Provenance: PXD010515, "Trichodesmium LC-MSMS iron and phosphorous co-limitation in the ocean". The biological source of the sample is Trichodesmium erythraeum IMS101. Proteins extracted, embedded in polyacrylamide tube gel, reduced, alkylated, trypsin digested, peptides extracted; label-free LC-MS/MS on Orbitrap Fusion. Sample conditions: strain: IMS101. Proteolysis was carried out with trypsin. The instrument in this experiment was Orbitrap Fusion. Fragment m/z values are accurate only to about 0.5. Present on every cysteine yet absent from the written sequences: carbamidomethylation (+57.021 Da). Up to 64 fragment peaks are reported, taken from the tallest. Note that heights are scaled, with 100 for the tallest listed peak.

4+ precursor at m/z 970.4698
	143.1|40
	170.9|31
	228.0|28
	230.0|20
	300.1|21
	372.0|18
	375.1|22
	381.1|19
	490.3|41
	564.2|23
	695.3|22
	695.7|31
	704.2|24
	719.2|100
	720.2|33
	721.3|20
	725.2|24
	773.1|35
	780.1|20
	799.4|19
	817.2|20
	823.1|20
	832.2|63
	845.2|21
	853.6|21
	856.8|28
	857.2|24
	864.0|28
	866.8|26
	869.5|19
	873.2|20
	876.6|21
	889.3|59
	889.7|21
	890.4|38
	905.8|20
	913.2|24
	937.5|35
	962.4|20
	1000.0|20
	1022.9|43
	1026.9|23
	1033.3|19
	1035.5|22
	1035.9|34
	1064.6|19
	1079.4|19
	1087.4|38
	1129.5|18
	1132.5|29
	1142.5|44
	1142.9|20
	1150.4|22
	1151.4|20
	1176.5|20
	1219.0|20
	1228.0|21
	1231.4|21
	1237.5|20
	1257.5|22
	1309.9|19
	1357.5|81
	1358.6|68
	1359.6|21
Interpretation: AVGFEDSDFTKPIIGVANAHSTITPCNM[+15.9949]GINDLAMR [fairly high, 90%]
Modified residues: oxidation on M28
Formula: C166H264N46O55S3
Calculated monoisotopic mass: 3877.8437 Da
Precursor mass error: +1.6 ppm
Intensity explained: 36%
Backbone bonds with an ion: 14 of 35
Source protein: Dihydroxy-acid dehydratase (ilvD, Q11AD1)
Measured neutral mass: 3877.850 Da
Order taken from the database: A1-V2, E5-D6, S7-T10, K11-H20, I23-P25, N27-M28, N31-D32, L33-R36
Interpreted peaks: y4 (490.3); y6 (719.2); y7 (832.2); y8 (889.3); y10 (1150.4); y26^3+ (937.5); y30^3+ (1087.4); b2 (170.9); b3 (228.0); b4 (375.1); b20^2+ (1035.9); b21^2+ (1079.4); b22^2+ (1129.5); b25^3+ (857.2); a2 (143.1); b13^2+ or y12^2+ (704.2); b20-17^2+ or b20-18^2+ (1026.9); y6 isotope (720.2)